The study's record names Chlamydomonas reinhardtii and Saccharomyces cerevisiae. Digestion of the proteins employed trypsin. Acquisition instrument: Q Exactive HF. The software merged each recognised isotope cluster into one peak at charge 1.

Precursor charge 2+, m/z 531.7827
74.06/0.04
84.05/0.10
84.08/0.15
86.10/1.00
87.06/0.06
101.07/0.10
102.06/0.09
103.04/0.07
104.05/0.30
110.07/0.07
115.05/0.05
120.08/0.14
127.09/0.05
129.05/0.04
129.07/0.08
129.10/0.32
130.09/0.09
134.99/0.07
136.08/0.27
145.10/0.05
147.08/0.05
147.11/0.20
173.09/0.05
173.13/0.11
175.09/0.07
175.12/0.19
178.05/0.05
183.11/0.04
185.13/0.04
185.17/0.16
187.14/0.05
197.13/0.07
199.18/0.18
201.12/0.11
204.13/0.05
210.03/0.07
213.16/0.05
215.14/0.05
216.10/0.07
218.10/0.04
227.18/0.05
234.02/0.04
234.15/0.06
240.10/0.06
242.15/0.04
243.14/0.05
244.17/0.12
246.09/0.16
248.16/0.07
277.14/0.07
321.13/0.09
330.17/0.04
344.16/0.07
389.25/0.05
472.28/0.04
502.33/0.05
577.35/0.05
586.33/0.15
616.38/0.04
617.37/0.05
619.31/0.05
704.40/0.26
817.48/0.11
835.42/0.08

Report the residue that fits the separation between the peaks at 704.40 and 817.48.
The residue matching the gap of 113.08 is leucine or isoleucine (L/I), residue mass 113.08.

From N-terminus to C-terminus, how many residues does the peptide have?
9 amino acid residues.

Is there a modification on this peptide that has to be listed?
Yes, the peptide has carbamylation on the N-terminus.

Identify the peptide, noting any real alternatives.
[+43.0058]-AMLSQQITK, probability 85%

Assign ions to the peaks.
* 86.10 = immonium L/I
* 129.10 = y1-18
* 104.05 = immonium M
* 704.40 = y6
* 147.11 = y1
* 246.09 = b2
* 84.08 = immonium K-17
* 817.48 = y7
* 84.05 = immonium Q-17
* 101.07 = immonium Q
* 130.09 = y1-17
* 344.16 = internal-SQQ
* 248.16 = y2
* 87.06 = a1
* 617.37 = y5
* 115.05 = b1
* 472.28 = y4-17
* 74.06 = immonium T
* 218.10 = a2

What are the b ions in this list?
b1 and b2.

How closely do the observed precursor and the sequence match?
The error is -2.9 ppm relative to the theoretical m/z of 531.7842.